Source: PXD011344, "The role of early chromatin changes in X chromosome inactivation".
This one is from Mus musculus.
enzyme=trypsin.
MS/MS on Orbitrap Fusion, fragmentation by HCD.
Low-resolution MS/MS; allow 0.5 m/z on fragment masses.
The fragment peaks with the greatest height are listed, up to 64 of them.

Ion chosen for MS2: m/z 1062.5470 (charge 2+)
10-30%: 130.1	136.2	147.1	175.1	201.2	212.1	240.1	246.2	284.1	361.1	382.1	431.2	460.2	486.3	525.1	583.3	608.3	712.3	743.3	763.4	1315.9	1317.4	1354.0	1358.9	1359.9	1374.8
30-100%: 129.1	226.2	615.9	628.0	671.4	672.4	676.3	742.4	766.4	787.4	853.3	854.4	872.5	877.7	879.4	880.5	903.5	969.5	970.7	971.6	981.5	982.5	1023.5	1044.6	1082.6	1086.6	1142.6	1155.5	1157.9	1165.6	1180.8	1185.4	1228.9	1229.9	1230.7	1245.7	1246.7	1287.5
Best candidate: YSEKEEIYIVQAPNVDVK
Estimated probability: 0.99
PTMs: none
Monoisotopic mass: 2123.0787 Da
Share of listed intensity explained: 34%
Bonds covered: 11 of 17
Source protein: Mcf.2 transforming sequence (Mcf2, Q8BLE2)
Order not fixed by the main ion series: Y1-E6, P13-N14
Ions assigned:
| m/z | ion |
|---|---|
| 129.1 | y1-H2O |
| 147.1 | y1 |
| 246.2 | y2 |
| 361.1 | y3 |
| 460.2 | y4 |
| 628.0 | b10^2 |
| 671.4 | y6 |
| 742.4 | y7 |
| 743.3 | y7 M+1 |
| 766.4 | b6 |
| 879.4 | b7 |
| 880.5 | b7 M+1 |
| 969.5 | y9 |
| 970.7 | y9 M+1 |
| 1082.6 | y10 |
| 1155.5 | b9 |
| 1245.7 | y11 |
| 1358.9 | y12 |
| 1359.9 | y12 M+1 |